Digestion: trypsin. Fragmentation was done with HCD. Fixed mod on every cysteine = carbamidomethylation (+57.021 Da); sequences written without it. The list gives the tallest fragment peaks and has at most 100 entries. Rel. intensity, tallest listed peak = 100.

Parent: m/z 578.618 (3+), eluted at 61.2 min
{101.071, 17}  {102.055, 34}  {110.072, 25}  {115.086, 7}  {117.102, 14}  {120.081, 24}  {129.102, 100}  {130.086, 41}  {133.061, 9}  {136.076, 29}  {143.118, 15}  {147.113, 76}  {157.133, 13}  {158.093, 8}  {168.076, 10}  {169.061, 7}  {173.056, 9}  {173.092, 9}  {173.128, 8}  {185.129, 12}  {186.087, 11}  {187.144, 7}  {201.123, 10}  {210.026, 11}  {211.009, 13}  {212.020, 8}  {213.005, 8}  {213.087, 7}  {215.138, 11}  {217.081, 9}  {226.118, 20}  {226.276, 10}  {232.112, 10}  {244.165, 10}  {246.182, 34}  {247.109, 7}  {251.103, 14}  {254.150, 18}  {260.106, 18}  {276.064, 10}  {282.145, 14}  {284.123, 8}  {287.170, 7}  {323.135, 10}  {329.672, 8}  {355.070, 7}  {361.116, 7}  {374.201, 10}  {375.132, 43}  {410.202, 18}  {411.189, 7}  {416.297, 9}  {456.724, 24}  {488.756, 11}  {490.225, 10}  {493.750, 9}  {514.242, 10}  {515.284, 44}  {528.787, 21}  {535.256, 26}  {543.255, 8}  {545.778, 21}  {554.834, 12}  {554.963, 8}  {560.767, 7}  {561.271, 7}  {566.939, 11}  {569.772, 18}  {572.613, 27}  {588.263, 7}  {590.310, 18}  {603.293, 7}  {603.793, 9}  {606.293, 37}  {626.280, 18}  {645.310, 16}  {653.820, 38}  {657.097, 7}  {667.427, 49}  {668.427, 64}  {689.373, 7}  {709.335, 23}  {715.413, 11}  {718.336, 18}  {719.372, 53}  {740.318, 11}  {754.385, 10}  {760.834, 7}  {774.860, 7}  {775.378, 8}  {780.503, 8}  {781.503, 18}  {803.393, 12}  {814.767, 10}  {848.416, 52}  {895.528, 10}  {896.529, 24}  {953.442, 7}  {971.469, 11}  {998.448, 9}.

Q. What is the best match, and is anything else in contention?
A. QGLETDNKELACEVK
Assignment confidence: firm

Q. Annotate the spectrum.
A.
| m/z | ion |
|---|---|
| 101.071 | a1 |
| 102.055 | Imm-E |
| 129.102 | y1-H2O |
| 130.086 | y1-NH3 |
| 147.113 | y1 |
| 158.093 | a2 |
| 168.076 | b2-H2O |
| 169.061 | b2-NH3 |
| 186.087 | b2 |
| 246.182 | y2 |
| 282.145 | b3-NH3 |
| 361.116 | int ACE |
| 410.202 | b4-H2O |
| 411.189 | b4-NH3 |
| 488.756 | y8++ |
| 535.256 | y4 |
| 545.778 | y9++ |
| 572.613 | p-H2O+++ |
| 603.293 | y10++ |
| 603.793 | y10++ iso1 |
| 606.293 | y5 |
| 626.280 | b6-H2O |
| 645.310 | y11-NH3++ |
| 653.820 | y11++ |
| 709.335 | y12-H2O++ |
| 718.336 | y12++ |
| 719.372 | y6 |
| 740.318 | b7-H2O |
| 803.393 | y14++ |
| 848.416 | y7 |
| 998.448 | b9-NH3 |

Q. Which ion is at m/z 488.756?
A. The identity of the m/z 488.756 peak is y8++: the last 8 residues (KELACEVK), charge 2+.